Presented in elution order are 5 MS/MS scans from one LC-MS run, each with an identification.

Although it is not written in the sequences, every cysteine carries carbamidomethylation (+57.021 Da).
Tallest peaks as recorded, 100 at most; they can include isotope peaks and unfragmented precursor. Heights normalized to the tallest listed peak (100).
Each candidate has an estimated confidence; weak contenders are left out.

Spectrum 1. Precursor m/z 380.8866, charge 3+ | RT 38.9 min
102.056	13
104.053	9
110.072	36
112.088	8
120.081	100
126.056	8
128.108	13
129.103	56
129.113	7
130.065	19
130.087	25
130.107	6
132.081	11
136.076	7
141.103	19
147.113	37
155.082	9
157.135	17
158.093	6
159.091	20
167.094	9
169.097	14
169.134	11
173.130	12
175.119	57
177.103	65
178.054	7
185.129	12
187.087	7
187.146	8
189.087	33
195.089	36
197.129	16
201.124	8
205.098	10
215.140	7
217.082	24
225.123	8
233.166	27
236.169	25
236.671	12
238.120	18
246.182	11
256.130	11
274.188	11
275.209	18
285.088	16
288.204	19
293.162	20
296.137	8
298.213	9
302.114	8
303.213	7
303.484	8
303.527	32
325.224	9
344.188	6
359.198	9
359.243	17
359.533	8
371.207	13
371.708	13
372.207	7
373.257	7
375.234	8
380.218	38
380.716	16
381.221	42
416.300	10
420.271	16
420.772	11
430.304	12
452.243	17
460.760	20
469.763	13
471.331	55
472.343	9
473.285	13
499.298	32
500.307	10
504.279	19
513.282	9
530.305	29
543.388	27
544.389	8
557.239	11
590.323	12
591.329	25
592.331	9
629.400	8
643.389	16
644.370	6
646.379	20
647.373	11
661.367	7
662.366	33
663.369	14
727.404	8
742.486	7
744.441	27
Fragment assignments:
147.113  y1+
275.209  y2+
471.331  y4+
236.169  y4++
742.486  y7+
420.271  y8++
302.114  b2+
557.239  b5+
129.103  y1-H2O+
130.087  y1-NH3+
159.091  immonium W
236.671  y4++ 13C
420.772  y8++ 13C
Likeliest peptide: WDPGTIPVKK, fairly confident, 90%
Backbone bonds with an ion: 6 of 9
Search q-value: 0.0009
Stretches of unproven order: W1-D2, G4-T5, P7-V8

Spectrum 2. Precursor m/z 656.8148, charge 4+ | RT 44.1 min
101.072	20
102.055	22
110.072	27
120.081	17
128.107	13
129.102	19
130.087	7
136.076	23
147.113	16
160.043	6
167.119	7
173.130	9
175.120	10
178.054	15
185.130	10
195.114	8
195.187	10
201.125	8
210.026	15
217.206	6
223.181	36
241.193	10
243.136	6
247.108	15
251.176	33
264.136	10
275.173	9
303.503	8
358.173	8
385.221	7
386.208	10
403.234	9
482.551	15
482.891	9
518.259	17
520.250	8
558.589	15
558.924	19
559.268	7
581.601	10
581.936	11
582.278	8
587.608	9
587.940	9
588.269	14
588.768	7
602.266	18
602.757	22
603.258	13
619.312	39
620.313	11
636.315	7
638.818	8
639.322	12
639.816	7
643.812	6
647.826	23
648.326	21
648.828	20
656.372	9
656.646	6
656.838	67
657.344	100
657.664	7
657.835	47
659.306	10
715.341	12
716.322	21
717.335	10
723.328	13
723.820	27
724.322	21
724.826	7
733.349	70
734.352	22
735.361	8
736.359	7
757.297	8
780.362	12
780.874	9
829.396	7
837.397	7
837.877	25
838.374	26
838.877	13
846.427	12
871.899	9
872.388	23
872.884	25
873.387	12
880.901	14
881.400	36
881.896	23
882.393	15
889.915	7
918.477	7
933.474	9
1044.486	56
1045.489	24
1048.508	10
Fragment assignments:
147.113  y1+
275.173  y2+
403.234  y3+
518.259  y4+
619.312  y5+
733.349  y6+
846.427  y7+
933.474  y8+
1048.508  y9+
889.915  b15++
129.102  y1-H2O+
130.087  y1-NH3+
385.221  y3-H2O+
386.208  y3-NH3+
715.341  y6-H2O+
716.322  y6-NH3+
358.173  y6-H2O++
829.396  y7-NH3+
757.297  b6-NH3+
602.266  b10-H2O++
602.757  b10-NH3++
659.306  b11-NH3++
723.328  b12-H2O++
723.820  b12-NH3++
780.362  b13-NH3++
837.397  b14-H2O++
837.877  b14-NH3++
880.901  b15-H2O++
881.400  b15-NH3++
101.072  a1+
264.136  a2+
173.130  SL-CO internal
201.125  SL internal
243.136  IE internal
102.055  immonium E
110.072  immonium H
136.076  immonium Y
603.258  b10-NH3++ 13C
620.313  y5+ 13C
724.322  b12-NH3++ 13C
724.826  b12-NH3++ 13C2
734.352  y6+ 13C
735.361  y6+ 13C2
736.359  y6+ 13C3
838.374  b14-NH3++ 13C
838.877  b14-NH3++ 13C2
881.896  b15-NH3++ 13C
882.393  b15-NH3++ 13C2
Likeliest peptide: QYETDHPNVHIELDSLNTDQQK, confident, 99%
Backbone bonds with an ion: 9 of 21
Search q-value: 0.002
Stretches of unproven order: Q1-L13

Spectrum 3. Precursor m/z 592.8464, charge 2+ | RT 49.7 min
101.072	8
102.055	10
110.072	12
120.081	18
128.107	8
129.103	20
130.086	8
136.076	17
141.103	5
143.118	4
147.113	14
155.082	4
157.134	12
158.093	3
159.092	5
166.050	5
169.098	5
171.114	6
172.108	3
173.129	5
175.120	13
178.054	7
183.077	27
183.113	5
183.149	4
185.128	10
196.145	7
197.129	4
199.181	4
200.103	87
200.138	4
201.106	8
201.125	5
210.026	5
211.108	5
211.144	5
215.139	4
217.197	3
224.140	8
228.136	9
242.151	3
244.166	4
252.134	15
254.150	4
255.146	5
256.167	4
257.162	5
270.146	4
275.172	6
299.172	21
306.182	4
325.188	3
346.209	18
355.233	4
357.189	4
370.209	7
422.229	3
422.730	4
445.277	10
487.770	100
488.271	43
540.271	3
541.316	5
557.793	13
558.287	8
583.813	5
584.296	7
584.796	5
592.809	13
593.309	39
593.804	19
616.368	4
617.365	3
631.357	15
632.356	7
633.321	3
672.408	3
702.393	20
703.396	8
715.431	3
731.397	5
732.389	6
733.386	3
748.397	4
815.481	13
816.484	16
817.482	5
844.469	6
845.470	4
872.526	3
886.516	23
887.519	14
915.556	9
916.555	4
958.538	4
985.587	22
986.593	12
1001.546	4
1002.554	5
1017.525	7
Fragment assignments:
147.113  y1+
275.172  y2+
346.209  y3+
445.277  y4+
631.357  y5+
702.393  y6+
815.481  y7+
886.516  y8+
985.587  y9+
200.103  b2+
299.172  b3+
370.209  b4+
129.103  y1-H2O+
130.086  y1-NH3+
257.162  y2-H2O+
183.077  b2-NH3+
172.108  a2+
256.167  ALA internal
355.233  VALA internal
101.072  immonium Q
159.092  immonium W
201.106  b2+ 13C
632.356  y5+ 13C
703.396  y6+ 13C
887.519  y8+ 13C
986.593  y9+ 13C
Likeliest peptide: AQVALAWVAQK, confident, 99%
Backbone bonds with an ion: 9 of 10
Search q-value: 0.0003
Stretches of unproven order: A1-Q2

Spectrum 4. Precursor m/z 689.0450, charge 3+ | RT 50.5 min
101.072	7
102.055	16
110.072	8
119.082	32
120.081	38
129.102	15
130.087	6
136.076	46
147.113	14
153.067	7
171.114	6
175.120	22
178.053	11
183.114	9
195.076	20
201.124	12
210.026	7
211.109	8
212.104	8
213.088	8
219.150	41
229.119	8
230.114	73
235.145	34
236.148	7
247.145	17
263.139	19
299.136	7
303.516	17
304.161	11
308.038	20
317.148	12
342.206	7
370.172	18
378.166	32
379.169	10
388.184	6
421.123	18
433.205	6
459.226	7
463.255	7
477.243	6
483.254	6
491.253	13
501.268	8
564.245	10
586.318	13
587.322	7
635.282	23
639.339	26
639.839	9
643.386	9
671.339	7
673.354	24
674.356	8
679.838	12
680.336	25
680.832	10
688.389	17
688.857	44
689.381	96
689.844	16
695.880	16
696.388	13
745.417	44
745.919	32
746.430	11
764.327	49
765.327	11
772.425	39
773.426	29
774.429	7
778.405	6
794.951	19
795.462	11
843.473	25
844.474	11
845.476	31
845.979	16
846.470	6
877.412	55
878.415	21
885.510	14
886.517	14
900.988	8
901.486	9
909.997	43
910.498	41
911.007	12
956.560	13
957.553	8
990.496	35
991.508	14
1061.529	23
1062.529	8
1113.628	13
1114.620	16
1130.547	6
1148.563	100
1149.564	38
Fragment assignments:
175.120  y1+
639.339  y11++
695.880  y12++
745.417  y13++
794.951  y14++
845.476  y15++
909.997  y16++
247.145  b2+
885.510  b8+
900.988  y16-H2O++
459.226  b4-H2O+
219.150  a2+
102.055  immonium E
110.072  immonium H
120.081  immonium F
639.839  y11++ 13C
696.388  y12++ 13C
745.919  y13++ 13C
845.979  y15++ 13C
886.517  b8+ 13C
901.486  y16-H2O++ 13C
910.498  y16++ 13C
911.007  y16++ 13C2
Likeliest peptide: FVETVVLPNIAHEADRVR, fairly confident, 90%
Backbone bonds with an ion: 8 of 17
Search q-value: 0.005
Stretches of unproven order: F1-V2, N9-V17
Looks chimeric with: TQSALLEAMEER [z=2] - b2+ 230.114, y2+ 304.161, b3+ 317.148, b4+ 388.184, y3+ 433.205, b5+ 501.268, y4+ 564.245, y5+ 635.282, y6+ 764.327, y7+ 877.412, y8+ 990.496, y9+ 1061.529, y10+ 1148.563

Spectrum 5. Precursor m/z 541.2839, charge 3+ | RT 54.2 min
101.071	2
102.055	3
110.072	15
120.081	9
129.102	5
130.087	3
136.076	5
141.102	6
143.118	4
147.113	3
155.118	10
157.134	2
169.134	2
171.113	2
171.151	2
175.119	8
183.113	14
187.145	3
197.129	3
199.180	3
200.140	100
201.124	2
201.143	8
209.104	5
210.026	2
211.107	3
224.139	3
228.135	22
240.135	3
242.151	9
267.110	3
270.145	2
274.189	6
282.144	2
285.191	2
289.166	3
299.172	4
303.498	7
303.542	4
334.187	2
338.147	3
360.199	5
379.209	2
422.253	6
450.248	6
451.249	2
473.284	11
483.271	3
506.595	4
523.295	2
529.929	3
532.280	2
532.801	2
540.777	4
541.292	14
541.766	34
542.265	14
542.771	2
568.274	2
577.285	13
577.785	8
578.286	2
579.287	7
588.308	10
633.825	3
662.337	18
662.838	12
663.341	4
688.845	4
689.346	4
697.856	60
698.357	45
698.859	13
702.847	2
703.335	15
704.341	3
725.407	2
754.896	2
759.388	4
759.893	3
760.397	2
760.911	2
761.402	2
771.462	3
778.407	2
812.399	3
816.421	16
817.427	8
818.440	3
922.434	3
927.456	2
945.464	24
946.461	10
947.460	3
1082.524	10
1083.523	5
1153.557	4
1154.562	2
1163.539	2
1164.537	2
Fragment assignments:
175.119  y1+
360.199  y3+
473.284  y4+
588.308  y5+
703.335  y6+
816.421  y7+
945.464  y8+
1082.524  y9+
1153.557  y10+
577.285  y10++
633.825  y11++
662.337  y12++
697.856  y13++
228.135  b2+
299.172  b3+
927.456  y8-H2O+
568.274  y10-H2O++
688.845  y13-H2O++
689.346  y13-NH3++
211.107  b2-NH3+
282.144  b3-NH3+
200.140  a2+
143.118  GI-CO internal
171.113  GI internal
209.104  AH internal
242.151  IAG internal
267.110  HE internal
338.147  AHE internal
379.209  GIAH internal
102.055  immonium E
110.072  immonium H
201.143  a2+ 13C
577.785  y10++ 13C
578.286  y10++ 13C2
662.838  y12++ 13C
663.341  y12++ 13C2
698.357  y13++ 13C
698.859  y13++ 13C2
704.341  y6+ 13C
817.427  y7+ 13C
946.461  y8+ 13C
947.460  y8+ 13C2
1083.523  y9+ 13C
1154.562  y10+ 13C
Likeliest peptide: NIAGIAHEIDDLANR, confident, 99%
Backbone bonds with an ion: 12 of 14
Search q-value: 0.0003
Stretches of unproven order: N1-I2, A13-N14

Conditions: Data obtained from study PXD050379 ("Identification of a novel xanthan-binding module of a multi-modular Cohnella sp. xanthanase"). Origin (species): Cohnella sp. A xanthan-degrading Cohnella sp. isolate from spoiled food thickener was grown on LB, glucose mineral medium or xanthan mineral medium. Culture supernatant secretomes (three biological replicates per medium) were compared by label-free proteomics to find xanthan-induced enzymes, leading to the xanthanase CspXan9 and its novel CBM66 xanthan-binding module. Culture supernatants in LDS buffer, short NuPAGE run, in-gel trypsin digestion; nanoLC C18 110 min gradient on Q Exactive HF-X, positive DDA HCD; MaxQuant LFQ. Sample conditions: strain: 56 VKM B-36720; genome: JAZDQE000000000; material: culture supernatant (secretome); extract: in-gel tryptic digest. Cleaved with trypsin. MS2 fragmentation method: HCD.